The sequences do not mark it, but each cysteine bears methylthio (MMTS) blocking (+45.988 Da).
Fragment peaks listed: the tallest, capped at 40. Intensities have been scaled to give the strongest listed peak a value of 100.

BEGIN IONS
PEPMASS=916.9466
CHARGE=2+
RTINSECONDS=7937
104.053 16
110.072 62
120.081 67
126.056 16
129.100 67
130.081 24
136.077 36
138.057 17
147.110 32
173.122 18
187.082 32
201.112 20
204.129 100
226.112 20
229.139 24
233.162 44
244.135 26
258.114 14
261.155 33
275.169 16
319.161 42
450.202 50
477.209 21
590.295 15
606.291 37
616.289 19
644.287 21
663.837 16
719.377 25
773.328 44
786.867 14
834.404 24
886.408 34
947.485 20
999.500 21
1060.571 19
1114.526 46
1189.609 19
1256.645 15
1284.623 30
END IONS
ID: FLMDHELLDIGVMDGK
Match probability: 99%
Mods: none
Calculated monoisotopic mass: 1831.8848 Da
Precursor error: -3.4 ppm
Share of listed intensity explained: 58%
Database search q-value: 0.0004
Order taken from the database: F1-L2, M3-D4, D14-K16
Interpreted peaks: 104.053 Imm-M | 110.072 Imm-H | 120.081 Imm-F | 233.162 a2 | 261.155 b2 | 319.161 y3 | 450.202 y4 | 606.291 y6 | 616.289 a5 | 644.287 b5 | 663.837 y12 2+ | 719.377 y7 | 773.328 b6 | 786.867 y14 2+ | 834.404 y8 | 886.408 b7 | 947.485 y9 | 999.500 b8 | 1060.571 y10 | 1114.526 b9 | 1189.609 y11 | 1284.623 b11

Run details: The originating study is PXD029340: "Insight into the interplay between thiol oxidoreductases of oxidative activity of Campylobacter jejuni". Sampled organism(s): Campylobacter jejuni subsp. jejuni 81116. The study characterises the oxidative Dsb disulfide-bond system of Campylobacter jejuni, combining structural and biochemical work on two monomeric DsbA proteins. Comparative proteomics of periplasmic extracts compared wild-type cells with a double mutant lacking DsbA1 and C8J_1298, with three biological replicates each, to identify Dsb substrates. Conditions of this sample: strain: 81116; genome: CP000814; material: cells; extract: periplasmic proteins (osmotic shock, TCA precipitation); medium: BHI with 5% fetal bovine serum; time: 16-18 h; setting: microaerobic, 37 °C. The protease here was trypsin. The measurements were made on Q Exactive.